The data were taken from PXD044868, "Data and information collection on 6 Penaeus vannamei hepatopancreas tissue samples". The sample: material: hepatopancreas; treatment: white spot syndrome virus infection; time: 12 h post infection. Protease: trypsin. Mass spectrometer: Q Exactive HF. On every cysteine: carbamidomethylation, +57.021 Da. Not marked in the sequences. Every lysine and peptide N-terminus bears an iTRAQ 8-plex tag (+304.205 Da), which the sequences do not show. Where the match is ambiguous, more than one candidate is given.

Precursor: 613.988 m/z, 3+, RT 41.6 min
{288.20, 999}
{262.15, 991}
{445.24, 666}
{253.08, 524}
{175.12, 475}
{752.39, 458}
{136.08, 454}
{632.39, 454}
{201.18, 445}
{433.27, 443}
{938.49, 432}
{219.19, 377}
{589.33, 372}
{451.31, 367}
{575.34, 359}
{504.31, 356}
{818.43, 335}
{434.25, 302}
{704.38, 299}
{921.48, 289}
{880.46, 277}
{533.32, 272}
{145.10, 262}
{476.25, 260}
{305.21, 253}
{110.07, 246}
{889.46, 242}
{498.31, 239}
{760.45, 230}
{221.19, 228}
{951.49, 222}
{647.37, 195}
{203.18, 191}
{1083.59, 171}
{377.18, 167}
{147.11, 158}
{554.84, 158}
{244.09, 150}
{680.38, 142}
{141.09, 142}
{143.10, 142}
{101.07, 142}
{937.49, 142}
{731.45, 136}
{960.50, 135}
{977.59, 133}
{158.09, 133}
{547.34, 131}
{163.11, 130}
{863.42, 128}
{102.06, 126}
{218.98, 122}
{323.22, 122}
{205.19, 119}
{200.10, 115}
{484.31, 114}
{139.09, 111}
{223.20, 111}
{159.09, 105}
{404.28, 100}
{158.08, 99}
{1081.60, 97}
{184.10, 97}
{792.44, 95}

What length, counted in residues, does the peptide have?
Number of residues: 14.

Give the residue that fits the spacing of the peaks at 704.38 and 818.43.
With a residue mass of 114.04, asparagine (N) matches the gap of 114.05.

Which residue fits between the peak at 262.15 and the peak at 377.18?
The gap equals 115.03 and corresponds to aspartate (D), which has a residue mass of 115.03.

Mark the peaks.
175.12 [y1 +R], 262.15 [y2 +S], 377.18 [y3 +D], 476.25 [y4 +V], 589.33 [y5 +L], 752.39 [y6 +Y], 880.46 [y7 +Q], 951.49 [y8 +A], 433.27 [b1 +Q], 504.31 [b2 +A], 575.34 [b3 +A], 704.38 [b4 +E], 818.43 [b5 +N], 889.46 [b6 +A], 960.50 [b7 +A], 158.09 [y1-NH3], 863.42 [y7-NH3], 547.34 [a3], 101.07 [imm Q], 102.06 [imm E], 136.08 [imm Y], 305.21 [tag ion]

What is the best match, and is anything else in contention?
QAAENAAQYLVDSR - firm

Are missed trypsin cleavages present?
The peptide contains none.

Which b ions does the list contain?
b1, b2, b3, b4, b5, b6 and b7.